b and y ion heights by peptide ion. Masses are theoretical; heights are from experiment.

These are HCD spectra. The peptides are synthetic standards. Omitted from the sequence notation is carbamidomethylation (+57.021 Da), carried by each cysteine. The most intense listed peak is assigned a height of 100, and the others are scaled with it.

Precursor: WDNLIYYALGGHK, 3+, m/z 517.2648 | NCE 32
	147.1128 = 6 [y1]
	199.6110 = 1 [y4²⁺]
	256.1530 = 12 [y5²⁺]
	284.1717 = 19 [y2]
	291.6715 = 8 [y6²⁺]
	302.1135 = 12 [b2]
	341.1932 = 7 [y3]
	373.2032 = 13 [y7²⁺]
	398.2146 = 84 [y4]
	416.1565 = 26 [b3]
	454.7349 = 12 [y8²⁺]
	511.2987 = 82 [y5]
	529.2405 = 25 [b4]
	567.8190 = 2 [y10²⁺]
	582.3358 = 100 [y6]
	642.3246 = 12 [b5]
	682.3539 = 3 [y12²⁺]
	745.3992 = 63 [y7]
	805.3879 = 9 [b6]
	908.4625 = 57 [y8]
	968.4512 = 2 [b7]
	1021.5466 = 13 [y9]
	1134.6306 = 1 [y10]

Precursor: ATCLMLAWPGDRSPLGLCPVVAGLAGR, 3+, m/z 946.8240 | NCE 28
	175.1190 = 5 [y1]
	333.1227 = 17 [b3]
	420.2585 = 6 [y9²⁺]
	446.2068 = 14 [b4]
	473.2831 = 8 [y5]
	500.2738 = 4 [y10²⁺]
	544.3202 = 10 [y6]
	577.2473 = 12 [b5]
	643.3886 = 10 [y7]
	690.3314 = 12 [b6]
	761.3685 = 17 [b7]
	811.9616 = 25 [y16²⁺]
	839.5098 = 58 [y9]
	897.9858 = 6 [y18²⁺]
	999.5404 = 16 [y10]
	1039.5519 = 100 [y20²⁺]
	1075.0704 = 94 [y21²⁺]
	1131.6124 = 64 [y22²⁺]
	1169.6460 = 11 [y12]
	1197.1327 = 31 [y23²⁺]
	1253.6747 = 15 [y24²⁺]
	1333.6901 = 6 [y25²⁺]
	1379.7827 = 8 [y14]

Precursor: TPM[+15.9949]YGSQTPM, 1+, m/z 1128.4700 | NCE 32
	199.1077 = 23 [b2]
	247.1111 = 100 [y2]
	346.1431 = 40 [b3]
	348.1588 = 30 [y3]
	509.2065 = 59 [b4]
	566.2279 = 54 [b5]
	620.2708 = 26 [y6]
	653.2599 = 20 [b6]
	781.3185 = 80 [b7]
	783.3342 = 15 [y7]
	882.3662 = 66 [b8]

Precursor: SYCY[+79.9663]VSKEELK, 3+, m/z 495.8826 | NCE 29
	147.1128 = 12 [y1]
	251.1026 = 8 [b2]
	260.1969 = 12 [y2]
	389.2395 = 2 [y3]
	518.2820 = 5 [y4]
	538.2572 = 14 [y8²⁺]
	618.2725 = 100 [y9²⁺]
	646.3770 = 3 [y5]
	699.8042 = 14 [y10²⁺]
	733.4091 = 11 [y6]
	832.4775 = 12 [y7]
	1075.5071 = 3 [y8]